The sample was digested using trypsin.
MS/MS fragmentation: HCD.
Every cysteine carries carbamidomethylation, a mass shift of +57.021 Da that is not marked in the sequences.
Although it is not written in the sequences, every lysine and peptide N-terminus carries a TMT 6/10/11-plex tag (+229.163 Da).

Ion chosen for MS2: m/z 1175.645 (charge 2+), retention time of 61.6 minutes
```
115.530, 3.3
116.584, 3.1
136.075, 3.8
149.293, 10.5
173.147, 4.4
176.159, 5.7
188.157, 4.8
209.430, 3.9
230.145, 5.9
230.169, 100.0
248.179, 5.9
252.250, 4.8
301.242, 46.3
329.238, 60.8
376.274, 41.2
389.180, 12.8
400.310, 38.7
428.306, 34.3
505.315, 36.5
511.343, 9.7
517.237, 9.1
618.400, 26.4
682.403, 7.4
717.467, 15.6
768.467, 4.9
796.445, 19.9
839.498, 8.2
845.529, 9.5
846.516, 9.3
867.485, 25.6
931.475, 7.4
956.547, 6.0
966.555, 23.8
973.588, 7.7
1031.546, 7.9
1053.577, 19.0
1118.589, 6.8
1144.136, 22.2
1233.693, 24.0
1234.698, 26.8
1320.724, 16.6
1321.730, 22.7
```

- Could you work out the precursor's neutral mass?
  The expression (m/z − 1.00728) × 2 evaluates to 2349.275 Da.

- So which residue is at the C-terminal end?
  Lysine (K).

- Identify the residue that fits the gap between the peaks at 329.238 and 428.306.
  The residue matching the gap of 99.068 is valine (V), residue mass 99.068.

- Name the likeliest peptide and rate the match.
  * VVM(ox)GNNAVSPYQQVIEK, 99%

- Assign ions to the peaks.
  {"tag ion": 230.169, "b(1)": 329.238, "a(1)": 301.242, "y(1)": 376.274, "a(2)": 400.310, "y(2)": 505.315, "b(2)": 428.306, "y(8) iso1": 1234.698, "y(3)": 618.400, "b(7)-CH4SO": 867.485, "y(8)": 1233.693, "b(8)-CH4SO": 966.555, "y(9) iso1": 1321.730, "b(6)-CH4SO": 796.445, "y(9)": 1320.724, "y(4)": 717.467, "PYQ internal": 389.180, "b(3)-CH4SO": 511.343, "y(5)": 845.529, "PYQQ internal": 517.237, "y(6)": 973.588, "b(5)-CH4SO": 682.403, "b(7)": 931.475, "y(6)-NH3": 956.547, "Imm-Y": 136.075}

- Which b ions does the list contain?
  b1, b2 and b7.

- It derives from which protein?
  Eukaryotic translation initiation factor 3 subunit E (EIF3E, P60228, Homo sapiens), residues 391 to 407.

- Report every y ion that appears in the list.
  y1, y2, y3, y4, y5, y6, y8 and y9.